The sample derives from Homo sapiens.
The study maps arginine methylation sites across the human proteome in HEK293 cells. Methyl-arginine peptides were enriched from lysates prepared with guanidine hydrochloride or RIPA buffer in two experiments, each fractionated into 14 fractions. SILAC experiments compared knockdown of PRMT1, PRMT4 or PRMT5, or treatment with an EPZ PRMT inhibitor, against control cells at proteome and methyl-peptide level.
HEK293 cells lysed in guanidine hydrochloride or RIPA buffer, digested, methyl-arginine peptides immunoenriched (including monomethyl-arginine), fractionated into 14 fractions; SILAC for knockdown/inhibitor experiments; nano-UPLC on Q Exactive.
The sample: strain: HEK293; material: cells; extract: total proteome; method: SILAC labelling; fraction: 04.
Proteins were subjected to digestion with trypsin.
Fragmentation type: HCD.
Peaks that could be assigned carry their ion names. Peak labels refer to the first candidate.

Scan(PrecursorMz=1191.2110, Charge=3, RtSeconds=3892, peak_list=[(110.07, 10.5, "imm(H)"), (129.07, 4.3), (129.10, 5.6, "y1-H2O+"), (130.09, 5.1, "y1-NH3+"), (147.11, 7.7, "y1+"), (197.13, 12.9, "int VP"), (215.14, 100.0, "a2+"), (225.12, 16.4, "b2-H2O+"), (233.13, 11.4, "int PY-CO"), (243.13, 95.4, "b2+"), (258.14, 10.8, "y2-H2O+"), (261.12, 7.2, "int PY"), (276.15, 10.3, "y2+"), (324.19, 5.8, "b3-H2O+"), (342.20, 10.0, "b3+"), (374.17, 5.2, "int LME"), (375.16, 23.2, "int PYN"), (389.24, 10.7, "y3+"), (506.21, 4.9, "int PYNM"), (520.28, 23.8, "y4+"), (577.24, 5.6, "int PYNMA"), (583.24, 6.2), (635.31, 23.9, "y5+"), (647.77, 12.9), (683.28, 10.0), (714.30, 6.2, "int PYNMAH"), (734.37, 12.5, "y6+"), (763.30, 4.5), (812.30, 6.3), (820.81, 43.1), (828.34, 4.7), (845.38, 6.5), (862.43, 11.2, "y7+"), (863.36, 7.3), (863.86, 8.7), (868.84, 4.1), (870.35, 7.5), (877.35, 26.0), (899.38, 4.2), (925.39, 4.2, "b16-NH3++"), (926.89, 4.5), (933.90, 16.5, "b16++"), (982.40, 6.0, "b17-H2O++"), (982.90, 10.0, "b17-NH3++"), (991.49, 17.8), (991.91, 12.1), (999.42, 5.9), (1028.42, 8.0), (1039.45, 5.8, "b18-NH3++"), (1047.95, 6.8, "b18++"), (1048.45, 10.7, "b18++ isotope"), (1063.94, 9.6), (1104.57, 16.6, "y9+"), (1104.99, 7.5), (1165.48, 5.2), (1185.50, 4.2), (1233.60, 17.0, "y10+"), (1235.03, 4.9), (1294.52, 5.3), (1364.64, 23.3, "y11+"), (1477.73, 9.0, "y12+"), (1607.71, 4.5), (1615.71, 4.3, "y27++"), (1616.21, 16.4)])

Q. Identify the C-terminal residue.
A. Lysine [K].

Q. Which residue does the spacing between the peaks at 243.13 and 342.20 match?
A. The spacing comes out at 99.07. That corresponds to valine (V), residue mass 99.07.

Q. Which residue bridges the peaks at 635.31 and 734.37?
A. The residue mass of valine (V) is 99.07, which matches the gap of 99.06.

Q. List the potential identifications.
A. EIVPYNMAHNAEHEAC[Carbamidomethyl]DLLMEIEQVDMLEK
Assignment confidence: firm
Alternative assignments: nothing close

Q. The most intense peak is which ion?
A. The ion a2+ gives the peak at m/z 215.14; it corresponds to the first 2 residues (EI), charge 1+, minus CO.